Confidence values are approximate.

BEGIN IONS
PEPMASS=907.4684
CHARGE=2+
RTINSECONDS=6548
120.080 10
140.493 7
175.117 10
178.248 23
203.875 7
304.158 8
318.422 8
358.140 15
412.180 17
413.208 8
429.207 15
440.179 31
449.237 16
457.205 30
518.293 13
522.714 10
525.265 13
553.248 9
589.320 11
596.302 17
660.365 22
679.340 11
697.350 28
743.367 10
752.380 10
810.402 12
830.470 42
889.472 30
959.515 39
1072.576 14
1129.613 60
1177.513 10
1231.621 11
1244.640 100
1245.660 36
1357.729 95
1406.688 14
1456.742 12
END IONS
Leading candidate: GDANVIDGLEGLAATIER - confident
Modifications: none; Error: +0.3 ppm; Matched intensity: 59%; Backbone bonds with an ion: 11 of 17; Neutral mass: 1812.922 Da; Residues the ladder does not order: G1-N4, G8-L9, G11-L12, T15-I16
Explained peaks: 175.117 is y1, 304.158 is y2, 358.140 is b4, 429.207 is a5, 440.179 is b5-NH3, 457.205 is b5, 518.293 is y4, 589.320 is y5, 660.365 is y6, 830.470 is y8, 959.515 is y9, 1129.613 is y11, 1244.640 is y12, 1357.729 is y13

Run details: Conditions of this sample: organism: Saccharomyces cerevisiae. Proteolysis: trypsin. Acquired with HCD fragmentation.